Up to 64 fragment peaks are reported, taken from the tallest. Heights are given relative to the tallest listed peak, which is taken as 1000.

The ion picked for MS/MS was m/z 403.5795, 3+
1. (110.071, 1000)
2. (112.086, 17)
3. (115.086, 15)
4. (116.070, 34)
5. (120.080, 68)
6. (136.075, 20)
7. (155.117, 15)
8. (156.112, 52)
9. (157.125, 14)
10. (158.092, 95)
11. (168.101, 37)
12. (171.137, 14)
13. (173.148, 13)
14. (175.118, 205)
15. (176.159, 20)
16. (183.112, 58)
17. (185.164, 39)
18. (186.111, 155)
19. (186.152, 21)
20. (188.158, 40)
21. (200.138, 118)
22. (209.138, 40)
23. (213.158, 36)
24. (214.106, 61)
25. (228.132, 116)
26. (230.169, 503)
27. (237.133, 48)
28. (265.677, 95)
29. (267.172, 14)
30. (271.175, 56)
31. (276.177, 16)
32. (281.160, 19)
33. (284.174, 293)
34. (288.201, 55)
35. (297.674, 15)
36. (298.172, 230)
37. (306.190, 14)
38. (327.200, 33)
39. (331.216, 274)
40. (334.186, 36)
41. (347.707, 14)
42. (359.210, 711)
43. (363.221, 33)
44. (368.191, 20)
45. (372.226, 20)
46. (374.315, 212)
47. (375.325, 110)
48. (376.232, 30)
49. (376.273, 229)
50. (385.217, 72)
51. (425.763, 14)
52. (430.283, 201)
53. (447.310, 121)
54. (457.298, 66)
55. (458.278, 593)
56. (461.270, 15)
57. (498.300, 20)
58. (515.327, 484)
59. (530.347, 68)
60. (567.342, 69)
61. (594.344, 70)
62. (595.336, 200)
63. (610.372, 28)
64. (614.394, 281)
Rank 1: (+229.16)-EVHVLNLR
Confidence in the match: confident, 99%
Modifications: a TMT 6/10/11-plex tag on the N-terminus | Formula: C51[13C]4H94N15[15N]O14 | Intensity explained: 72% | Backbone bonds with an ion: 6 of 7 | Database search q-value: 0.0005 | Neutral mass: 1207.717 Da | Order not fixed by the main ion series: L5-N6
Peak annotations: 110.071 (immonium H); 112.086 (immonium R-NH3); 158.092 (y1-NH3); 175.118 (y1); 185.164 (int VL-CO); 200.138 (int LN-CO); 209.138 (int VH-CO); 213.158 (int VL); 228.132 (int LN); 230.169 (whole tag); 237.133 (int VH); 271.175 (y2-NH3); 288.201 (y2); 298.172 (b3++); 327.200 (int VLN); 331.216 (a1); 347.707 (b4++); 359.210 (b1); 376.232 (y6++); 385.217 (y3-NH3); 425.763 (y7++); 430.283 (a2); 458.278 (b2); 461.270 (b6++); 498.300 (y4-NH3); 515.327 (y4); 567.342 (a3); 595.336 (b3); 614.394 (y5)

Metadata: Species in the dataset: Mus musculus and Rattus norvegicus. For digestion, trypsin was used. Tandem mass spectra were obtained on Q Exactive HF.